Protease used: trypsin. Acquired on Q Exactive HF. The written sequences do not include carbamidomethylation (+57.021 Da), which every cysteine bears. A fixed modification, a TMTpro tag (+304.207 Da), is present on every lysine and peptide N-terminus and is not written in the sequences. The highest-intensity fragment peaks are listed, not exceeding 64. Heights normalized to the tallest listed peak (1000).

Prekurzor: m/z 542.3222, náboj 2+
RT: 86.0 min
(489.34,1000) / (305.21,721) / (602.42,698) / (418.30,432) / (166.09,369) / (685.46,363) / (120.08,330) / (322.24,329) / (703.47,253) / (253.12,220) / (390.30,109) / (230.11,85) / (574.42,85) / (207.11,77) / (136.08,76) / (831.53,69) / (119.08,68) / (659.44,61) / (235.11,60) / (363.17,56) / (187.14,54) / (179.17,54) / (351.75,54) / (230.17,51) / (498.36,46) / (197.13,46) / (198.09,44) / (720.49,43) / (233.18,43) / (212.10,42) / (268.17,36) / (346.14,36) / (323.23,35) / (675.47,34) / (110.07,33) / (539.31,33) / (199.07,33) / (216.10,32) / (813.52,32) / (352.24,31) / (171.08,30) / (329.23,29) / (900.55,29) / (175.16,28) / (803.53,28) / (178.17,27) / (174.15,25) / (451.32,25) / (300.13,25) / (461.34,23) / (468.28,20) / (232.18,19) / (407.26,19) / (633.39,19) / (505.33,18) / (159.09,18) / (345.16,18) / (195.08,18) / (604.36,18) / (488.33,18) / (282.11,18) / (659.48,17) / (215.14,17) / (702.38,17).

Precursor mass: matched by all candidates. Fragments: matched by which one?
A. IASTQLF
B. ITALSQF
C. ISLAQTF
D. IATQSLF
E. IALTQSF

E, i.e. IALTQSF.

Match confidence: probable, 90%
Not ruled out: LALTQSF (outside chance, 10%)
Ion assignments (top candidate): 120.08: Imm-F; 166.09: y1; 187.14: internal-LT-CO; 197.13: internal-LT-H2O; 198.09: internal-QS-H2O; 212.10: internal-TQ-H2O; 215.14: internal-LT; 216.10: internal-QS; 230.11: internal-TQ; 235.11: y2-H2O; 253.12: y2; 305.21: tag ion; 363.17: y3-H2O; 390.30: a1; 418.30: b1; 461.34: a2; 489.34: b2; 574.42: a3; 602.42: b3; 675.47: a4; 685.46: b4-H2O; 703.47: b4; 803.53: a5; 813.52: b5-H2O; 831.53: b5; 900.55: b6-H2O